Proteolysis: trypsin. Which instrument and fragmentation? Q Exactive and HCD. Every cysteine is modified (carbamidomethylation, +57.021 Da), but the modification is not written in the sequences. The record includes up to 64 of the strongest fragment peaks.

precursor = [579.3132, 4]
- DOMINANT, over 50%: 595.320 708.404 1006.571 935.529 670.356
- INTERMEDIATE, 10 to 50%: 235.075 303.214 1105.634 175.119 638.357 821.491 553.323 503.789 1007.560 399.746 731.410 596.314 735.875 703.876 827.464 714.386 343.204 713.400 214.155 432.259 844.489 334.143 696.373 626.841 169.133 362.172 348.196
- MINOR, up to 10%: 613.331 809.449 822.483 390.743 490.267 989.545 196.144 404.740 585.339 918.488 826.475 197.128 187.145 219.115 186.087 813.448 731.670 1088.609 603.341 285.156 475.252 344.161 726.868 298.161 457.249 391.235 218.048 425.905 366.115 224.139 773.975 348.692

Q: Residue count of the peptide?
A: 19 residues in total.

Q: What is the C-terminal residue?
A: R, arginine.

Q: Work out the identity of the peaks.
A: y1 = 175.12, y2 = 303.21, y3 = 432.26, y4 = 595.32, y4^2+ = 298.16, y5 = 708.40, y6 = 821.49, y7 = 935.53, y8 = 1006.57, y8^2+ = 503.79, y9 = 1105.63, y9^2+ = 553.32, y10^2+ = 626.84, y11^2+ = 670.36, y12^2+ = 735.88, b6 = 731.41, b7 = 844.49, y8-NH3 = 989.55, y9-NH3 = 1088.61, y11-CH4SO^2+ = 638.36, y12-CH4SO^2+ = 703.88, y12-H2O^2+ = 726.87, b2-H2O = 224.14, b5-NH3 = 613.33, b6-H2O = 713.40, b6-NH3 = 714.39, b7-H2O = 826.48, b7-NH3 = 827.46, a2 = 214.16, int(AN) = 186.09, int(SM[Oxidation]) = 235.08, int(VAN) = 285.16, int(SM[Oxidation]V) = 334.14, int(PYT-H2O) = 344.16, int(PYT) = 362.17, int(MSM[Oxidation]) = 366.12, int(PYTL) = 475.25, int(KPYT) = 490.27

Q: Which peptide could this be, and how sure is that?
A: QIKPYTLMSM[Oxidation]VANLLYEKR
Conf.: very strong, 99%

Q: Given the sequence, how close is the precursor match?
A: m/z (calc) = 579.3129; error = +0.5 ppm.